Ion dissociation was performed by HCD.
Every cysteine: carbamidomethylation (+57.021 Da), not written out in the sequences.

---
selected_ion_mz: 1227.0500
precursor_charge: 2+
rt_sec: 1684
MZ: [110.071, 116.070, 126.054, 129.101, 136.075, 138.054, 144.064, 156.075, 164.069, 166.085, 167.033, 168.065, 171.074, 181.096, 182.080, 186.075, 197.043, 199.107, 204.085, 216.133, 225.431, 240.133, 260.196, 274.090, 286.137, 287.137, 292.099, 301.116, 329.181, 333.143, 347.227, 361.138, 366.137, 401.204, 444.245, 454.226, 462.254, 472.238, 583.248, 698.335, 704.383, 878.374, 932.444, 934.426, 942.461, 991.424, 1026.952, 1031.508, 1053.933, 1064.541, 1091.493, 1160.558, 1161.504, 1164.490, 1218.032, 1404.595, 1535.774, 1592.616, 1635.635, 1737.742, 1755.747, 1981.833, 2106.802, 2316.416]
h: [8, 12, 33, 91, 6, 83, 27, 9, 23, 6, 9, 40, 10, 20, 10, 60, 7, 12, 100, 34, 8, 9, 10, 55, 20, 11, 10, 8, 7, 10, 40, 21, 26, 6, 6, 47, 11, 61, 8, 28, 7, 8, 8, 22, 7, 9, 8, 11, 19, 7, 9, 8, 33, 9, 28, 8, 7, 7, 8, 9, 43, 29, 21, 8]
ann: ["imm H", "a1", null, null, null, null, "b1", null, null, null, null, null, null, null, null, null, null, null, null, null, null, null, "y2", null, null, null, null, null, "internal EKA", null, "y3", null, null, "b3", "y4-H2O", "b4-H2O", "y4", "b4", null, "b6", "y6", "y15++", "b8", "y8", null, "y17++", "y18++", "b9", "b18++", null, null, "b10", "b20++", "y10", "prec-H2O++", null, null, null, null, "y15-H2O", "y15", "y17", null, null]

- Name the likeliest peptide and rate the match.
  {"[+42.0106]-TEKAPEPHVEEDDDDELDSKL": 0.99}

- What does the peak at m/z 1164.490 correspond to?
  The peak at m/z 1164.490 is assigned to y10, which represents the last 10 residues (DDDDELDSKL), charge 1+.